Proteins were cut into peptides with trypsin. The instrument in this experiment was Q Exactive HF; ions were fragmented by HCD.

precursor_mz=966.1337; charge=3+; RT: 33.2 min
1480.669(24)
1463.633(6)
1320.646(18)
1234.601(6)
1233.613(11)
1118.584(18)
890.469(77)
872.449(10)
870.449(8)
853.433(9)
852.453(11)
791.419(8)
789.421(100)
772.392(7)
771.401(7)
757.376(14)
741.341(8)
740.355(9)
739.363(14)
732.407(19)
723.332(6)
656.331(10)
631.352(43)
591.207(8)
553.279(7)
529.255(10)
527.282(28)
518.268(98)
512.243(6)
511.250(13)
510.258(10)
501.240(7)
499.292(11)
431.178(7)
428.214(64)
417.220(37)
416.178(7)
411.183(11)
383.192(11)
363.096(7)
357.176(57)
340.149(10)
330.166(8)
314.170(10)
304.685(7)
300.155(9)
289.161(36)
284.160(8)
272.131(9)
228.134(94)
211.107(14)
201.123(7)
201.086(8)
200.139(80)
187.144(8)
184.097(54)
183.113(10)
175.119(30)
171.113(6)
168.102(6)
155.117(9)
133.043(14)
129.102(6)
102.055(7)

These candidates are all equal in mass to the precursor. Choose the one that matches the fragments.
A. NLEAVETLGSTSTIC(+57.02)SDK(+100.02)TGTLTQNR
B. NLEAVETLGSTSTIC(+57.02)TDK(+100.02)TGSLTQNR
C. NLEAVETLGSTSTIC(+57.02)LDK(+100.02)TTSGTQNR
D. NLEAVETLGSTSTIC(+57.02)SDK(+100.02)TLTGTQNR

(A)
The counts of b and y ions that match are 19 for A, 14 for B, 13 for C and 17 for D.

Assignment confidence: 99%
Fragment matches:
102.055,immonium E
133.043,immonium C(cam)
171.113,int(AV)
175.119,y1
200.139,a2
201.086,int(EA)
211.107,b2-NH3
228.134,b2
289.161,y2
300.155,int(EAV)
314.170,int(LEA)
330.166,int(K(+100.02)T)
340.149,b3-NH3
357.176,b3
363.096,int(C(+57.02)SD)
411.183,b4-NH3
417.220,y3
428.214,b4
431.178,int(SDK(+100.02))
501.240,y4-NH3
510.258,b5-NH3
518.268,y4
527.282,b5
591.207,int(C(+57.02)SDK(+100.02))
631.352,y5
656.331,b6
732.407,y6
739.363,b7-H2O
757.376,b7
772.392,y7-NH3
789.421,y7
852.453,b8-H2O
853.433,b8-NH3
870.449,b8
890.469,y8
1118.584,y9
1233.613,y10
1320.646,y11
1463.633,y12-NH3
1480.669,y12